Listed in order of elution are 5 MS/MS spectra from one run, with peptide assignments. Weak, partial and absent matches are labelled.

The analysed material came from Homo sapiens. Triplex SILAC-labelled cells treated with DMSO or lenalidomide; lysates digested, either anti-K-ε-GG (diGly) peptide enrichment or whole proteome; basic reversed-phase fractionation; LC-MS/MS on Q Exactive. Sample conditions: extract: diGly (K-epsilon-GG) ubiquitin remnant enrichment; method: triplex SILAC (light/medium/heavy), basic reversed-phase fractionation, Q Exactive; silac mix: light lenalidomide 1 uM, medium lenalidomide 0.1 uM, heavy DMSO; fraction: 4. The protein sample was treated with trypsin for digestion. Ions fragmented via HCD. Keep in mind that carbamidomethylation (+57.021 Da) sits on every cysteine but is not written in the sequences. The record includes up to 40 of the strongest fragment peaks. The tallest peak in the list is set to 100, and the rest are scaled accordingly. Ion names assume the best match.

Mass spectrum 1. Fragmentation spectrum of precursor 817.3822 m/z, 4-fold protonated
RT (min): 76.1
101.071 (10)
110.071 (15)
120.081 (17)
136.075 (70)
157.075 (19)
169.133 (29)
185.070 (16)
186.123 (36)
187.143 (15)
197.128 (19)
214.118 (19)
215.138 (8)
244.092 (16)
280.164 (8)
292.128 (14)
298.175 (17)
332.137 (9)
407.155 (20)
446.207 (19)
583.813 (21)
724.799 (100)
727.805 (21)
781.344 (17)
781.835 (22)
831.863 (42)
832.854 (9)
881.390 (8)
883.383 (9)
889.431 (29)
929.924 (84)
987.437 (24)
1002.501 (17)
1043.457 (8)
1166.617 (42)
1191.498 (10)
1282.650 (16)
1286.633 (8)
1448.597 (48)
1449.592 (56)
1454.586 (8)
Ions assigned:
- y7+, 883.383
- y10+ +GHN, 1191.498
- y12+ +PC, 1448.597
- y12++, 724.799
- y13++ +L, 781.344
- y14++ +T, 831.863
- y15++ +V, 881.390
- y16++ +P, 929.924
- y17++ +D, 987.437
- b2+ +LT, 215.138
- b4+ +CA, 446.207
- b8+, 889.431
- b9+ +L, 1002.501
- b2-H2O+, 197.128
- a2+, 187.143
- internal QD, 244.092
- internal PVT-H2O, 280.164
- internal YQ, 292.128
- internal PVT, 298.175
- internal YQD, 407.155
- Imm-Q, 101.071
- Imm-H, 110.071
- Imm-F, 120.081
- Imm-Y, 136.075
- y12+ isotope, 1449.592
Best match: LTCAICLGLYQDPVTLPCGHNFCGACIR
Conf.: high, 90%
Calculated monoisotopic mass: 3265.4963 Da
Residues whose order the peaks leave open: L1-T2, C3-A4, I5-G8, Y10-Q11, P17-C18, G19-N21, F22-R28

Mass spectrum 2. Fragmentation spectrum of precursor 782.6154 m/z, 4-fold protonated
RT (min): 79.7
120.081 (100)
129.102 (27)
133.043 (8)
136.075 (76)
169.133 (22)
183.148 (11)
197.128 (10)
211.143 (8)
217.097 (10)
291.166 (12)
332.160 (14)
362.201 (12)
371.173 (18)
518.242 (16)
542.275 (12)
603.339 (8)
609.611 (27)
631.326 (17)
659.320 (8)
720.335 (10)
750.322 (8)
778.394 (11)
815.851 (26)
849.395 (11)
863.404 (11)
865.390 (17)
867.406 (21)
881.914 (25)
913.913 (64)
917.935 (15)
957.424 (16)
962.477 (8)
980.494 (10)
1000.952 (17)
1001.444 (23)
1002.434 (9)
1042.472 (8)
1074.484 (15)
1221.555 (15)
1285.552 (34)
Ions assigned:
- y3+ +GSK, 291.166
- y4+ +A, 362.201
- y11+, 1285.552
- y14++ +GCK, 815.851
- y15++ +V, 865.390
- y16++ +P, 913.913
- y16+++, 609.611
- y17++ +S, 957.424
- y18++ +S, 1000.952
- y19++ +F, 1074.484
- b6+, 720.335
- b7+ +F, 867.406
- b8+ +I, 980.494
- y1-H2O+, 129.102
- y11-CH4SO+, 1221.555
- y16-CH4SO++, 881.914
- b3-H2O+, 332.160
- b7-H2O+, 849.395
- b8-H2O+, 962.477
- internal PV-CO, 169.133
- internal PL-CO, 183.148
- internal PV, 197.128
- internal PL, 211.143
- internal PLC, 371.173
- internal PLCF, 518.242
- internal PVGCK, 542.275
- internal PLCFI, 631.326
- internal PLCFIF, 778.394
- Imm-F, 120.081
- Imm-C(cam), 133.043
- Imm-Y, 136.075
Best match: VSYPLCFIFSSPVGCKPEQQM(ox)MYAGSK
Conf.: low, 55%
Other candidates: VSYPLCFIFSSPVGCKPEQQMM(ox)YAGSK (very low, 35%)
Same sequence; the site is what is uncertain.

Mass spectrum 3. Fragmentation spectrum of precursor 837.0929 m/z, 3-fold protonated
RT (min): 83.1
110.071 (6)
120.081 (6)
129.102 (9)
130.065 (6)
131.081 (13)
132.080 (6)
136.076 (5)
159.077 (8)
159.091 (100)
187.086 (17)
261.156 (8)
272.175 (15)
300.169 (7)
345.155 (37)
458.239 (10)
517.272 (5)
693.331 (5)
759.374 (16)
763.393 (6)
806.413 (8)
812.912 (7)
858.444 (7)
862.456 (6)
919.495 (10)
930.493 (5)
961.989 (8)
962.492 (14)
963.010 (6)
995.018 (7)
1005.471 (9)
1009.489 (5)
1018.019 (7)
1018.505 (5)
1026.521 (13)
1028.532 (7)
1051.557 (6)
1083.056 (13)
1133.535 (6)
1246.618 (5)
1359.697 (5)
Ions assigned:
- y2+ +NK, 261.156
- y2++, 131.081
- y4+ +QQ, 517.272
- y6+ +NQ, 759.374
- y7+ +V, 858.444
- y8+ +M(ox), 1005.471
- y9+ +Q, 1133.535
- y10+ +L, 1246.618
- y11+ +L, 1359.697
- y13++ +HQ, 812.912
- y16++ +AQV, 961.989
- y17++ +E, 1026.521
- y18++ +L, 1083.056
- b2+ +SA, 159.077
- b3+ +W, 345.155
- b4+ +L, 458.239
- y1-H2O+, 129.102
- internal WL-CO, 272.175
- internal WL, 300.169
- Imm-H, 110.071
- Imm-W, 159.091
- y16++ isotope, 962.492
Best match: SAWLEAQVHQLLQM(ox)VNQQQNK
Conf.: very high, 99%
Calculated monoisotopic mass: 2508.2543 Da
Residues whose order the peaks leave open: S1-A2, A6-V8, H9-Q10, N16-Q17, N20-K21

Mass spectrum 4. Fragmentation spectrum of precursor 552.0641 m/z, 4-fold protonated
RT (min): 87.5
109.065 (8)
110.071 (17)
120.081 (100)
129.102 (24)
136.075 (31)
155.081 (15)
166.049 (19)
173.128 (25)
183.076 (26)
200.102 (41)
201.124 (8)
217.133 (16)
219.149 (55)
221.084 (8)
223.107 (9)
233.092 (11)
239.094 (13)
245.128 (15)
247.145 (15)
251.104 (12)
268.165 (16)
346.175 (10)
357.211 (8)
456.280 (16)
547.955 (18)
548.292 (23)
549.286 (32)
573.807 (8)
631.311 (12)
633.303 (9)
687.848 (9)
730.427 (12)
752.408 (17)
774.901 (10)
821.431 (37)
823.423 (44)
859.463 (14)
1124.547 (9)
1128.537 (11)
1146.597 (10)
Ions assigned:
- y6+, 730.427
- y7+ +E, 859.463
- y10+ +SSL, 1146.597
- y10++, 573.807
- y13++ +PFL, 752.408
- b2+ +FV, 247.145
- y1-H2O+, 129.102
- a2+, 219.149
- internal LDK, 357.211
- internal VLDK, 456.280
- Imm-H, 110.071
- Imm-F, 120.081
- Imm-Y, 136.075
Best match: FVLDKVPFLSSLEGHIYLK
Conf.: high, 90%
Calculated monoisotopic mass: 2204.2245 Da
Residues whose order the peaks leave open: F1-V2, L3-V6, P7-L9, S10-L12, G14-K19

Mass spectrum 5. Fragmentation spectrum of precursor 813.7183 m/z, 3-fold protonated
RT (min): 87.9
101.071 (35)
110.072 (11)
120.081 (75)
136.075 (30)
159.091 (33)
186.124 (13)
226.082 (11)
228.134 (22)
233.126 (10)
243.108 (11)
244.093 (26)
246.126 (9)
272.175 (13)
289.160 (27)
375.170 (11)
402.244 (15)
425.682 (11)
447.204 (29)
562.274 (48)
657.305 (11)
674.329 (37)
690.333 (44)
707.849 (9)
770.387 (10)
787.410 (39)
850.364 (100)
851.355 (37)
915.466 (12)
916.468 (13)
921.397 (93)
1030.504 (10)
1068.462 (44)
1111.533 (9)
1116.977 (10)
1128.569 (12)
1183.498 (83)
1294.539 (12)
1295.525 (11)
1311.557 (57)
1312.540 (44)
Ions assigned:
- y2+ +NR, 289.160
- y3+ +L, 402.244
- y4+ +C, 562.274
- y5+ +Q, 690.333
- y6+ +C, 850.364
- y6++, 425.682
- y7+ +A, 921.397
- y8+ +F, 1068.462
- y9+ +D, 1183.498
- y10+ +Q, 1311.557
- b3+ +WLM(ox), 447.204
- b5+ +IN, 674.329
- b6+ +I, 787.410
- b7+ +Q, 915.466
- b9+ +NV, 1128.569
- y10-NH3+, 1294.539
- b5-NH3+, 657.305
- b6-NH3+, 770.387
- b9-NH3+, 1111.533
- a2+, 272.175
- internal IN, 228.134
- internal QN, 243.108
- internal QD, 244.093
- internal M(ox)IN, 375.170
- Imm-Q, 101.071
- Imm-F, 120.081
- Imm-W, 159.091
- b7+ isotope, 916.468
Best match: WLM(ox)INIQNVQDFACQCLNR
Conf.: very high, 99%
Calculated monoisotopic mass: 2438.1293 Da
Residues whose order the peaks leave open: W1-M3, I4-N5, N8-V9, N18-R19